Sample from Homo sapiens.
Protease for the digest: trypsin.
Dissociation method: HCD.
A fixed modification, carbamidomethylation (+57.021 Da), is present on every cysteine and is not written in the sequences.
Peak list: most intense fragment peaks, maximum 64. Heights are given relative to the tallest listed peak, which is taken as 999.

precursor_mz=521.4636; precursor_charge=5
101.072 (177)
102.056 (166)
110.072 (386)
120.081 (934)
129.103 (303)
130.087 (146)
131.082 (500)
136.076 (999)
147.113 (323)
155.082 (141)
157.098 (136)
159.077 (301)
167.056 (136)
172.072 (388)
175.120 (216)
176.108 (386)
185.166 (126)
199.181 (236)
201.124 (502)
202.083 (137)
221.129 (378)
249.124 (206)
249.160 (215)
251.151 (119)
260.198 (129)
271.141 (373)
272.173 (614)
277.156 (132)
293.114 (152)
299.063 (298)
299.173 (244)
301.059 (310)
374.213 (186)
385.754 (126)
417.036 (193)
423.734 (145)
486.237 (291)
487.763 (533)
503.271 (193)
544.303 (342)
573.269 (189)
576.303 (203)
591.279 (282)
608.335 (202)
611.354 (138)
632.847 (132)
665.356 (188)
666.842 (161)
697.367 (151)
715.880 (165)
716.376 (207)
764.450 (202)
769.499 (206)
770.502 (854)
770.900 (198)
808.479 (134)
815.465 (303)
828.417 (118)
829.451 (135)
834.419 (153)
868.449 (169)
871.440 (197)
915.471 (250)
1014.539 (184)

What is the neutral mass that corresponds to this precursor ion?
The m/z less the proton mass (1.00728), all multiplied by 5, is 2602.282 Da.

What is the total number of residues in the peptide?
Number of residues: 23.

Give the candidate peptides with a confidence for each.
{"QGLYELSASNFELHVAQGDHFIK": "secure, 99%"}

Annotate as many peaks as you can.
101.072: a1
102.056: imm(E)
110.072: imm(H)
120.081: imm(F)
129.103: y1-H2O
130.087: y1-NH3
136.076: imm(Y)
147.113: y1
260.198: y2
299.173: b3
573.269: b5-H2O
576.303: y10++
591.279: b5
632.847: y11++
697.367: y12++
716.376: y6
770.900: y13++
871.440: y15++
915.471: y8
1014.539: y9

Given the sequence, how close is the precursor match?
m/z (calc) = 521.4636; error = 0.0 ppm.